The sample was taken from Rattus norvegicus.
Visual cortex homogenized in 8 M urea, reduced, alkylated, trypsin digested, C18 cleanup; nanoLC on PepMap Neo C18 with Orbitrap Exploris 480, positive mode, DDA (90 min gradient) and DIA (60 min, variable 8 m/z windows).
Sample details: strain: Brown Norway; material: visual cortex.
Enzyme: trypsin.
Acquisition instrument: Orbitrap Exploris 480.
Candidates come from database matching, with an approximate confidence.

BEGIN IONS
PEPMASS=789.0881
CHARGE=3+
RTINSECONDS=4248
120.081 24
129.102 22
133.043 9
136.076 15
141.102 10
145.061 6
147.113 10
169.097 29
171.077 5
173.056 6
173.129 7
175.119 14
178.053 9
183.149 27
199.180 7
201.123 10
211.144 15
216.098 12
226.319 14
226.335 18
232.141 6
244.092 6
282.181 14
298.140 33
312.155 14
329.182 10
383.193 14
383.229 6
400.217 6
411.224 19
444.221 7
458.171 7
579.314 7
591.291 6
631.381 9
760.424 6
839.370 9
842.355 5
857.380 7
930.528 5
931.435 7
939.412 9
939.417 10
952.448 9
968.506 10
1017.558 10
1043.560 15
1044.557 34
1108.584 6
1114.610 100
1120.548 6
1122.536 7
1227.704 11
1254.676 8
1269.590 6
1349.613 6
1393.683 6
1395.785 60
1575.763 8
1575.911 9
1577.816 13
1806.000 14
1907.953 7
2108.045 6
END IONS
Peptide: QSLAC[+57.0215]PAELPALPSGLEKDQIK
Estimated confidence: 99%
Alternative assignments: -
Modified residues: carbamidomethylation on C5
Bonds covered: 13 of 21
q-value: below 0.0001
Stretches of unproven order: Q1-S2, P6-E8, P10-A11, G15-L16, K18-I21
Peak labels: 129.102 -> y1-H2O; 133.043 -> imm(C(cam)); 147.113 -> y1; 216.098 -> b2; 282.181 -> int LPA; 298.140 -> int PAE; 312.155 -> b3-NH3; 329.182 -> b3; 383.193 -> b4-NH3; 400.217 -> b4; 411.224 -> int PAEL; 458.171 -> int C[+57.0215]PAE; 579.314 -> int PAELPA; 631.381 -> y5; 760.424 -> y6; 839.370 -> b8-H2O; 857.380 -> b8; 930.528 -> y8; 952.448 -> b9-H2O; 1017.558 -> y9; 1114.610 -> y10; 1120.548 -> b11-H2O; 1227.704 -> y11; 1395.785 -> y13; 1806.000 -> y17